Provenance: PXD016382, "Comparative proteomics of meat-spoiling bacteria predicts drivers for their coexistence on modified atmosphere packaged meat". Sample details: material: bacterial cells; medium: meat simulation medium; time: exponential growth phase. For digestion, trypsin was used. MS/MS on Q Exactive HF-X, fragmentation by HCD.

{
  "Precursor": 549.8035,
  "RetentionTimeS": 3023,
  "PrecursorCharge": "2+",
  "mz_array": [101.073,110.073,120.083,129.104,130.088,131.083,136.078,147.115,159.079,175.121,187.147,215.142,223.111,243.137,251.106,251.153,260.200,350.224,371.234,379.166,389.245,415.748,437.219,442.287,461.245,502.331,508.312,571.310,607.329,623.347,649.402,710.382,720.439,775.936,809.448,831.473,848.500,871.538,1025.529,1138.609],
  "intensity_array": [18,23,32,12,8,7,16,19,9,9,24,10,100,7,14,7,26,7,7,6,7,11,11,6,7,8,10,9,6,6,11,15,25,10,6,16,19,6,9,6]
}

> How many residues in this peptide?
The peptide has 9 residues.

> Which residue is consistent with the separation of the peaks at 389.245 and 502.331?
Spacing 113.086 -> leucine or isoleucine (L/I), residue mass 113.084.

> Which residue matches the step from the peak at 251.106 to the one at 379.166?
Difference 128.060, in line with glutamine (Q) (residue mass 128.059).

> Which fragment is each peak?
147.115  y1
260.200  y2
389.245  y3
502.331  y4
649.402  y5
720.439  y6
848.500  y7
251.106  b2
379.166  b3
129.104  y1-H2O
130.088  y1-NH3
371.234  y3-H2O
831.473  y7-NH3
415.748  y7-H2O²⁺
223.111  a2
215.142  internal LE-CO
243.137  internal LE
461.245  internal AFLE
101.073  imm. Q
120.083  imm. F
136.078  imm. Y

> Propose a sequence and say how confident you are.
1. SYQAFLEIK 99%
Looks chimeric with: TGLVHISEVSDTFIK, charge 3, m/z 549.31; its peaks: b2 159.079, y5 623.347, y6 710.382, y7 809.448, y9 1025.529, y10 1138.609